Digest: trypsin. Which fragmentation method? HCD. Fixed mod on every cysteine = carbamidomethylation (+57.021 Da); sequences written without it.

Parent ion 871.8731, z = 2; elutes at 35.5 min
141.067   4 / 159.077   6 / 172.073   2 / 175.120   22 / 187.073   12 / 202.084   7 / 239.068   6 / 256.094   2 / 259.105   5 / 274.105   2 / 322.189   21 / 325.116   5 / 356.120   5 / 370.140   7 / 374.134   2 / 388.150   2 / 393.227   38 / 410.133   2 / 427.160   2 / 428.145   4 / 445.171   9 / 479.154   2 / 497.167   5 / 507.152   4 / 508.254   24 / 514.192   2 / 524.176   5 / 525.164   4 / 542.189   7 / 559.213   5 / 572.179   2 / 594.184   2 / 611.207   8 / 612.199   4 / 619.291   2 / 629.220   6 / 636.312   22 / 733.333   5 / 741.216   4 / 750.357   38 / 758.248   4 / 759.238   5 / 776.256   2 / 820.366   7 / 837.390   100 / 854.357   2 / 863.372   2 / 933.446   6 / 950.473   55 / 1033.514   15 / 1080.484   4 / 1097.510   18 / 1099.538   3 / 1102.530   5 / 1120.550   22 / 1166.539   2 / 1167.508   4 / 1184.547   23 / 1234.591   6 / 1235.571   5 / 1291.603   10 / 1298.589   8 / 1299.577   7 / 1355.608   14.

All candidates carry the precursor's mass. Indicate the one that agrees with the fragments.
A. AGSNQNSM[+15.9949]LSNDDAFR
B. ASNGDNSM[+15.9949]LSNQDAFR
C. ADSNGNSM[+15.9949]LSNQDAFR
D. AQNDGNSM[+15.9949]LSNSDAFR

Choice C (ADSNGNSM[+15.9949]LSNQDAFR). b and y ions that find a matching peak: 4 for A, 14 for B, 17 for C and 4 for D.

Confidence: almost certain, 99%
Peak assignments: y7 (837.390), y8 (950.473), y3 (393.227), y6 (750.357), y4 (508.254), y10 (1184.547), y1 (175.120), y5 (636.312), y10-64 (1120.550), y2 (322.189), y9 (1097.510), y9-64 (1033.514), y12 (1355.608), b2 (187.073), y12-64 (1291.603), b5 (445.171), y11 (1298.589), y7-17 (820.366), b6-17 (542.189), b4-18 (370.140), internal-SN (202.084), b7-17 (629.220), y11-64 (1234.591), a2 (159.077), y8-17 (933.446), b6 (559.213), internal-SNG (259.105), y6-17 (733.333), y10-17 (1167.508), b5-17 (428.145), y9-17 (1080.484), b4 (388.150), b8-17 (776.256), b3-18 (256.094), y5-17 (619.291), internal-NG (172.073), internal-DSNG (374.134), precursor-17(2+) (863.372), b5-18 (427.160), y10-18 (1166.539), b3 (274.105)